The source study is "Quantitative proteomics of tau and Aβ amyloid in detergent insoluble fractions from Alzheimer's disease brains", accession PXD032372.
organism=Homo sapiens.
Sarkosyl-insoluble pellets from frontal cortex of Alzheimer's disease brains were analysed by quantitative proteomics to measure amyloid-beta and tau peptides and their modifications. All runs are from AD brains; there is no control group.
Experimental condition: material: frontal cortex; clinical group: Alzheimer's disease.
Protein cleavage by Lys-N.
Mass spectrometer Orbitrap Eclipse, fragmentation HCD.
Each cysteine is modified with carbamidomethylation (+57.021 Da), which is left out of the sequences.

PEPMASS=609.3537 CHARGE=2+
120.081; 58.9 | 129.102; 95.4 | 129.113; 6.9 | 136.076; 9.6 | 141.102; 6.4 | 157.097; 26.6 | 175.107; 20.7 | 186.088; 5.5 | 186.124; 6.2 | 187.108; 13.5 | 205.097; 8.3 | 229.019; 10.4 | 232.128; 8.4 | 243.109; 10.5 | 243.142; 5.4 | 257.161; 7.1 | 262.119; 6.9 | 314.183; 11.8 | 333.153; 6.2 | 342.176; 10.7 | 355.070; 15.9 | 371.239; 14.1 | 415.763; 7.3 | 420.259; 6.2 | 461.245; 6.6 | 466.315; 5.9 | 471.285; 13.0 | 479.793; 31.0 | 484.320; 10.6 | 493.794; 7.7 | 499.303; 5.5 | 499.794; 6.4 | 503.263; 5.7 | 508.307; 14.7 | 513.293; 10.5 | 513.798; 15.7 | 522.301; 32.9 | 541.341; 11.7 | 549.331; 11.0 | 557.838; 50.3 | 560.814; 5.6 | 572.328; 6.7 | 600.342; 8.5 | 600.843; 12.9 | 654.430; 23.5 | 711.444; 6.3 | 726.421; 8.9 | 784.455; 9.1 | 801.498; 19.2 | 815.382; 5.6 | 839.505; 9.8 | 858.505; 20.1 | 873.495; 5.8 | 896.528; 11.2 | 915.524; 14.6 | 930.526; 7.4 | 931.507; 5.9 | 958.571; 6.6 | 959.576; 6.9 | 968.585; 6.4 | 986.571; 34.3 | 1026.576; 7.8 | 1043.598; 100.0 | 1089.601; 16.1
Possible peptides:
1. KGGKIGLFGGAGVG: 99%
Modifications: none
Molecular formula: C55H92N16O15
Theoretical neutral mass: 1216.6928 Da
Mass error: +0.0 ppm
Intensity explained: 55%
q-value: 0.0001
Protein: ATP synthase F(1) complex subunit beta, mitochondrial (ATP5F1B, P06576)
Order not fixed by the main ion series: V13-G14
Assignments: y2 +VG at 175.107, y3 +G at 232.128, y13 at 1089.601, b2 +KG at 186.124, b3 +G at 243.142, b4 +K at 371.239, b5 +I at 484.320, b6 +G at 541.341, b7 +L at 654.430, b8 +F at 801.498, b9 +G at 858.505, b10 +G at 915.524, b11 +A at 986.571, b11²⁺ at 493.794, b12 +G at 1043.598, b12²⁺ at 522.301, y2-H2O at 157.097, b5-H2O at 466.315, b11-H2O at 968.585, b12-NH3 at 1026.576, b12-H2O²⁺ at 513.293, b12-NH3²⁺ at 513.798, precursor-H2O²⁺ at 600.342, precursor-NH3²⁺ at 600.843, internal GGA at 186.088, internal FG at 205.097, internal GGAG at 243.109, internal FGG at 262.119, internal FGGA at 333.153, Imm-F at 120.081